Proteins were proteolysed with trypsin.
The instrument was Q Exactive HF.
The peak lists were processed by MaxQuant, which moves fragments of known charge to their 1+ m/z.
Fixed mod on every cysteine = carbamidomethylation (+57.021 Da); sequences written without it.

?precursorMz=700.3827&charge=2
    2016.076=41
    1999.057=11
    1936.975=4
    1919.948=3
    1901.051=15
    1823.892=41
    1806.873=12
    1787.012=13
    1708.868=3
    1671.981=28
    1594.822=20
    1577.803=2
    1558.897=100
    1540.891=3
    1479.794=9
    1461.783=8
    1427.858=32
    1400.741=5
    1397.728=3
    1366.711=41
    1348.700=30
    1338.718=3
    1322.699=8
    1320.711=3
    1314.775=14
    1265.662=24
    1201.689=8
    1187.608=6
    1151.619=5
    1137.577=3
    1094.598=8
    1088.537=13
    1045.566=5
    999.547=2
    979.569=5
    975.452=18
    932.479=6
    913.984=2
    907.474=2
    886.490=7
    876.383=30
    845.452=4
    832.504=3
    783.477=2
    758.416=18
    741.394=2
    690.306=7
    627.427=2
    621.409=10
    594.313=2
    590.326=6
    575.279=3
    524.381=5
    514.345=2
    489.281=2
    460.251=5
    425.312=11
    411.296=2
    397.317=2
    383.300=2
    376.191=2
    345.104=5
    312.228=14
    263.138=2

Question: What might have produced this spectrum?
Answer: VLVLVWDDPTSR - secure

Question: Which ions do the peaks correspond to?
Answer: 876.383 -> y7, 975.452 -> y8, 312.228 -> b3, 1088.537 -> y9, 425.312 -> b4, 690.306 -> y6, 1187.608 -> y10, 524.381 -> b5, 460.251 -> y4, 575.279 -> y5, 397.317 -> a4

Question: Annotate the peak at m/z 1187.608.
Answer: m/z 1187.608 is due to y10, that is, the last 10 residues (VLVWDDPTSR), charge 1+.

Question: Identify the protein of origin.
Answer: Phospholipase D gamma 1 (PLDGAMMA1, Q9T053), residues 303 to 314; it is shared, with other genes numbering 8.

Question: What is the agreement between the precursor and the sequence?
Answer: The m/z should be 700.3826 in theory, so the error is +0.1 ppm.